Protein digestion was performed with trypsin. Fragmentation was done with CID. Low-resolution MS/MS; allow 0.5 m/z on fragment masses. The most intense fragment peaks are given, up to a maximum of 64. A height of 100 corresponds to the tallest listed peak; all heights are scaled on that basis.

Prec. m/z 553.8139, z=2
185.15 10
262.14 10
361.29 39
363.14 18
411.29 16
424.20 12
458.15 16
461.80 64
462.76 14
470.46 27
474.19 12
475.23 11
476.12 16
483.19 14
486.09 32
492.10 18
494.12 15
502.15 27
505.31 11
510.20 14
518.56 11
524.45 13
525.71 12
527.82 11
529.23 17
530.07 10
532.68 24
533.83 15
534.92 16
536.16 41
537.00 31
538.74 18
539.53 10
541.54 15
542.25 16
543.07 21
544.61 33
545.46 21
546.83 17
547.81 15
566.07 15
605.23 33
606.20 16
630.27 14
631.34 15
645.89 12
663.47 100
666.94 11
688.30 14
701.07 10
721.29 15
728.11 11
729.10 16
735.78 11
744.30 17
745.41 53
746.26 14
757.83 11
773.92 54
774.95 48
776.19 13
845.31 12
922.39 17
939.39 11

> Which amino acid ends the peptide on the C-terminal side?
Arginine, i.e. R.

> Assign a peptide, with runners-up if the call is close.
ALFGIELTSR, 99%

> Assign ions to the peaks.
185.15	b2
262.14	y2
363.14	y3
458.15	y4-H2O
461.80	y8++
476.12	y4
502.15	b5
544.61	p-H2O++
605.23	y5
606.20	y5 isotope
631.34	b6
744.30	b7
845.31	b8
922.39	y8

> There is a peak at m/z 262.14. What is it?
Peak m/z 262.14 -> y2: the last 2 residues (SR), charge 1+.

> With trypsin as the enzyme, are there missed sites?
The peptide contains none.

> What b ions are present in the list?
b2, b5, b6, b7 and b8.

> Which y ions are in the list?
y2, y3, y4, y5 and y8.